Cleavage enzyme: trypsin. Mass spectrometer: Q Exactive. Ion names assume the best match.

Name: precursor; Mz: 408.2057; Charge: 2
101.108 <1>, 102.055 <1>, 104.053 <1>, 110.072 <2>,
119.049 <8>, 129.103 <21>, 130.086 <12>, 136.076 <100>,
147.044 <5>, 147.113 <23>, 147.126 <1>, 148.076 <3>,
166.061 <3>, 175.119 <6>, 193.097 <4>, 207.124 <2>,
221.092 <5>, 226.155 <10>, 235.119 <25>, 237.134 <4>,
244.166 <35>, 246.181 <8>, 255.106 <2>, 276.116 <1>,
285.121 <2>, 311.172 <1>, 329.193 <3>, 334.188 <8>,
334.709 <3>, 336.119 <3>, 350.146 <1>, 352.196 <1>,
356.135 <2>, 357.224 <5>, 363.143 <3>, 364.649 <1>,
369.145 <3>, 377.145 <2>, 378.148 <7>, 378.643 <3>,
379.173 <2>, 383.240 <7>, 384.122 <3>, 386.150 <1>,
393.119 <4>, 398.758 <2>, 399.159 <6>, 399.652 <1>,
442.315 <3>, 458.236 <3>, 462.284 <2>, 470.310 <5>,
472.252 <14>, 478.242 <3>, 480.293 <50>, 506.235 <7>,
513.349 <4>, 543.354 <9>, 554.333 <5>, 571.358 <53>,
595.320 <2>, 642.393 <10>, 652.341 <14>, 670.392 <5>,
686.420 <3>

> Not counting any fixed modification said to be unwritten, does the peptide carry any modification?
No modification to report.

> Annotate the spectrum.
y1+ at 147.113; y2+ at 246.181; y3+ at 383.240; y4+ at 480.293; y5+ at 595.320; y6+ at 652.341; b2+ at 221.092; b3+ at 336.119; y1-H2O+ at 129.103; y1-NH3+ at 130.086; y4-H2O+ at 462.284; a2+ at 193.097; internal PH-CO at 207.124; internal PH at 235.119; internal HV at 237.134; internal PHV at 334.188; internal DPH at 350.146; imm K at 101.108; imm H at 110.072; imm Y at 136.076

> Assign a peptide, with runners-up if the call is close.
YGDPHVK [secure, 99%]

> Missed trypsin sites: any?
No, none.

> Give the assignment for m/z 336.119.
The identity of the m/z 336.119 peak is b3+: the first 3 residues (YGD), charge 1+.

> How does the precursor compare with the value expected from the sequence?
Referenced to the computed m/z of 408.2060, the error is -0.6 ppm.